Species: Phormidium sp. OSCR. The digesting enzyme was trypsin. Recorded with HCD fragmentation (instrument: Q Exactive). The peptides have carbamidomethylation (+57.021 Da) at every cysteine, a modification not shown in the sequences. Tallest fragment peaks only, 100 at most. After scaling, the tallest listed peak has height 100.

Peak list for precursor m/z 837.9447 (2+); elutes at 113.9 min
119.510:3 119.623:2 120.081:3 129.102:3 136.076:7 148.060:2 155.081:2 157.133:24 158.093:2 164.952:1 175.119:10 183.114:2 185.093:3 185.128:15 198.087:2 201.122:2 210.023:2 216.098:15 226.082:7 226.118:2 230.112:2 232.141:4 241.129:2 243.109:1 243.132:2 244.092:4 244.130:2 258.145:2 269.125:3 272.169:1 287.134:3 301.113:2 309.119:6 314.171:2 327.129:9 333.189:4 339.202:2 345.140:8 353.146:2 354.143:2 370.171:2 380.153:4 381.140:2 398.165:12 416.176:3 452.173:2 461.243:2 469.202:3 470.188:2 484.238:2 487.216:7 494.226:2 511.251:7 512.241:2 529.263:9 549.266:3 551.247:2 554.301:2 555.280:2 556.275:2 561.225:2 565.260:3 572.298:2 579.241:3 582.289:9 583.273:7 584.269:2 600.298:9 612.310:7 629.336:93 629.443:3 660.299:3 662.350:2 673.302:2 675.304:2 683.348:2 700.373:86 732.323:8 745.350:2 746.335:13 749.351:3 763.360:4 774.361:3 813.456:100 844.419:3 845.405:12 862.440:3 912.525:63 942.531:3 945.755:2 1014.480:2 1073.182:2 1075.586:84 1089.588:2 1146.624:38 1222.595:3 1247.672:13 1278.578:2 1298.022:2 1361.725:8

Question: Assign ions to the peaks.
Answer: y1 at 175.119 | y2 at 232.141 | y3 at 333.189 | y4 at 461.243 | y6 at 629.336 | y7 at 700.373 | y8 at 813.456 | y9 at 912.525 | y10 at 1075.586 | y11 at 1146.624 | y12 at 1247.672 | y13 at 1361.725 | b2 at 185.128 | b3 at 314.171 | b5 at 529.263 | b6 at 600.298 | b7 at 763.360 | y1-17 at 158.093 | y6-17 at 612.310 | y7-17 at 683.348 | b5-18 at 511.251 | b6-18 at 582.289 | b6-17 at 583.273 | b7-18 at 745.350 | b7-17 at 746.335 | b8-18 at 844.419 | b8-17 at 845.405 | a2 at 157.133 | int(NT-18) at 198.087 | int(NT) at 216.098 | int(EN-18) at 226.082 | int(QT) at 230.112 | int(IE) at 243.132 | int(EN) at 244.092 | int(NTA-18) at 269.125 | int(NTA) at 287.134 | int(ENT-18) at 327.129 | int(ENT) at 345.140 | int(ENTA) at 416.176 | immonium Y at 136.076

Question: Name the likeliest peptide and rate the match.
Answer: AIENTAYVIAPAQTGR
Confidence: almost certain